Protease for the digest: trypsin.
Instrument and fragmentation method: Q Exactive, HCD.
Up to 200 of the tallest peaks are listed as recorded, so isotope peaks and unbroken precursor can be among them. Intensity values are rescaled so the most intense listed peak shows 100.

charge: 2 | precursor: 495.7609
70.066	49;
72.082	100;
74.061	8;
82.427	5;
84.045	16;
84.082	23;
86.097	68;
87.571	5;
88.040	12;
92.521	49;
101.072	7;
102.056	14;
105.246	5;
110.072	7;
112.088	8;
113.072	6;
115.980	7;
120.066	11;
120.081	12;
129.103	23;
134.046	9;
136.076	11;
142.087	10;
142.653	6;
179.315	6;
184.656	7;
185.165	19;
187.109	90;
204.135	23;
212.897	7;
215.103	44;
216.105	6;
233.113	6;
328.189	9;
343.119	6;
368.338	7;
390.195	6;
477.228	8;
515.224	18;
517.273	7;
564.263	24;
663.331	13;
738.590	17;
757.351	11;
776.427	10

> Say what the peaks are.
  204.135 y2
  390.195 y4
  477.228 y5
  564.263 y6
  663.331 y7
  776.427 y8
  215.103 b2
  328.189 b3
  129.103 y1-H2O
  88.040 a1
  187.109 a2
  72.082 imm. V
  84.045 imm. E-H2O
  84.082 imm. K-NH3
  86.097 imm. L/I
  102.056 imm. E
  216.105 b2 isotope

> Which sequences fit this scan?
DVLVSSGEGK
Certainty: 99%
Runners-up: nothing close

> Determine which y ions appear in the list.
y2, y4, y5, y6, y7 and y8.

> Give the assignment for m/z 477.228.
The identity of the m/z 477.228 peak is y5: the last 5 residues (SGEGK), charge 1+.

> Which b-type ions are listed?
b2 and b3.

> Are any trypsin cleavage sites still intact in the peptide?
It has none.